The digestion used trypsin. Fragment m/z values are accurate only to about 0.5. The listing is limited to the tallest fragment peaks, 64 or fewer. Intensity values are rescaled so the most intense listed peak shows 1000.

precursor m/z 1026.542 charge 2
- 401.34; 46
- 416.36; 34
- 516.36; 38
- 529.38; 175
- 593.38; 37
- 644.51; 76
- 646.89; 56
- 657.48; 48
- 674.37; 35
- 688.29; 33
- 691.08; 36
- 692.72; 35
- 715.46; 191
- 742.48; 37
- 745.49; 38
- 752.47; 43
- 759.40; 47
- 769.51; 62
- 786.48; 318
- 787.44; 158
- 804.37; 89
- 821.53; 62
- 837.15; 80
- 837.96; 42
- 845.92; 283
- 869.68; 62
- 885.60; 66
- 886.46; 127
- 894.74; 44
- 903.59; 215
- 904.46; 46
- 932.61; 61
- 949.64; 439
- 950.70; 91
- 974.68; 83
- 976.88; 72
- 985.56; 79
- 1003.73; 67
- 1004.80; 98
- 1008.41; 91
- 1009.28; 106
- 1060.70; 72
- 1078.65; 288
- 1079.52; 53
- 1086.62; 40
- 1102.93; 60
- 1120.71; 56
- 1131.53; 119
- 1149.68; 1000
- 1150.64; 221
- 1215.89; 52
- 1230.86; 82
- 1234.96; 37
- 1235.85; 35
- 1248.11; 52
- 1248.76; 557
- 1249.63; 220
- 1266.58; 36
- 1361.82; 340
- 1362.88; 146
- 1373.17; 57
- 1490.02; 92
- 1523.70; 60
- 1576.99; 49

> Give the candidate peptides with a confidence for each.
VFDNSQLVAEYAADIIRK
Est. probability: 99%

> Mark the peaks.
  416.36 y3
  529.38 y4
  644.51 y5
  674.37 b6-NH3
  715.46 y6
  745.49 y13++
  769.51 y7-NH3
  786.48 y7
  804.37 b7
  837.15 y15-H2O++
  845.92 y15++
  885.60 b8-H2O
  886.46 b8-NH3
  903.59 b8
  904.46 b8 isotope
  932.61 y8-NH3
  949.64 y8
  950.70 y8 isotope
  974.68 b9
  1060.70 y9-H2O
  1078.65 y9
  1079.52 y9 isotope
  1086.62 b10-NH3
  1149.68 y10
  1150.64 y10 isotope
  1248.76 y11
  1266.58 b11
  1361.82 y12
  1362.88 y12 isotope
  1490.02 y13
  1523.70 b14
  1576.99 y14